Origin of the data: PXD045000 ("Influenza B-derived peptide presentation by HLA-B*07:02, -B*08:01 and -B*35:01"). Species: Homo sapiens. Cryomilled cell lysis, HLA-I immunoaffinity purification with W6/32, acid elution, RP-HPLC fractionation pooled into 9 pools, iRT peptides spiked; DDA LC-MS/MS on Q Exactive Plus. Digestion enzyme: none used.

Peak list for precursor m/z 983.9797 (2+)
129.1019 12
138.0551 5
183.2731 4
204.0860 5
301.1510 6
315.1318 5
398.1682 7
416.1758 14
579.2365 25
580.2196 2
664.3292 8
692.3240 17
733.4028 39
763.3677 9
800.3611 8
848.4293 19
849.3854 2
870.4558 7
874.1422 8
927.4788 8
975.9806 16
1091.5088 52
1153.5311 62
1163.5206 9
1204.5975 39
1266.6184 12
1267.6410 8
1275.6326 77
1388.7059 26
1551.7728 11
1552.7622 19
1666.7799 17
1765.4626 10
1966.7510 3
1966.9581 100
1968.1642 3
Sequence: DGKDYIALNEDLRSWTA
Certainty: 0.75
Competing matches: DGKDYLALNEDLRSWTA, probability 0.25
The sequence fits with Ile and with Leu.
Neutral mass: 1965.945 Da
Identified fragments, taking the likeliest candidate: 301.1510 b3 | 398.1682 b4-H2O | 416.1758 b4 | 579.2365 b5 | 664.3292 a6 | 692.3240 b6 | 733.4028 y6 | 763.3677 b7 | 848.4293 y7 | 1091.5088 y9 | 1204.5975 y10 | 1275.6326 y11 | 1388.7059 y12 | 1551.7728 y13 | 1666.7799 y14 | 1966.9581 prec